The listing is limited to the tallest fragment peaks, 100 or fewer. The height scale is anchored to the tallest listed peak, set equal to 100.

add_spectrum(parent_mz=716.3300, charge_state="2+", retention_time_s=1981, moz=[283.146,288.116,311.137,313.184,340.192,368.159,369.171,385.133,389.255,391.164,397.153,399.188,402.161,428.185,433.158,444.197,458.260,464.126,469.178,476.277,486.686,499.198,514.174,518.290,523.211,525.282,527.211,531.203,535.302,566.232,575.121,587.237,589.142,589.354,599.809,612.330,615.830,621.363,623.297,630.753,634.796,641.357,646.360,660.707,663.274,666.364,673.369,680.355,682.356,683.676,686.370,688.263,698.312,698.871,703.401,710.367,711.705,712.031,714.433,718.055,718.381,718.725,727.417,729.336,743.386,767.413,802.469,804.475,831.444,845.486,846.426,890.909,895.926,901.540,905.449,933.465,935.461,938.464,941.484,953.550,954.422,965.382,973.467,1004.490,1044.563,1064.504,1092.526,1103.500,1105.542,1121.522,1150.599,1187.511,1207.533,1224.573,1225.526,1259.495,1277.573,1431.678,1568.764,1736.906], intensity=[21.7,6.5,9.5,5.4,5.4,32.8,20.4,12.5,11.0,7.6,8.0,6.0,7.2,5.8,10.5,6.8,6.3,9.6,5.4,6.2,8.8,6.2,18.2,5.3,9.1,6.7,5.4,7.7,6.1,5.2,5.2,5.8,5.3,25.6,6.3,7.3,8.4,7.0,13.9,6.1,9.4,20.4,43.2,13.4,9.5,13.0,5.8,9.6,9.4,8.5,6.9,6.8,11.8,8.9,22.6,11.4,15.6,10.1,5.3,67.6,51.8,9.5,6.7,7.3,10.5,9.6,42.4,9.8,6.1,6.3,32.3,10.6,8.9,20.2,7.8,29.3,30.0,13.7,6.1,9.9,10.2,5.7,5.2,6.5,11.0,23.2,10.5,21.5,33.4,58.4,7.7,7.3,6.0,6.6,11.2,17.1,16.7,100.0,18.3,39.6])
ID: YFGMSEAGAETIR, 99%
Mods: none
Formula: C62H94N16O21S
Monoisotopic mass: 1430.6500 Da
Explained intensity: 21%
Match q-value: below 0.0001
Species: Flavobacterium johnsoniae
Precursor neutral mass: 1430.645 Da
Peaks accounted for: a(2) 283.146, b(2) 311.137, b(3) 368.159, y(3) 389.255, b(4) 499.198, y(4) 518.290, y(12)²⁺ 634.796, y(6) 646.360, y(8) 846.426, y(9) 933.465, y(10) 1064.504, y(11)-H2O 1103.500, y(11) 1121.522
Further peaks fit a co-eluting peptide: ADTNEVVNIESIK, 2+, precursor 716.37. Ions: b(3) 288.116, b(4) 402.161, b(5) 531.203, y(5) 589.354, b(7) 729.336, y(7) 802.469

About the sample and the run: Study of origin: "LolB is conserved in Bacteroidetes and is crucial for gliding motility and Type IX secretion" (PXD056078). The specimen is from Flavobacterium johnsoniae. The protease used was trypsin. Acquisition was done on timsTOF Pro.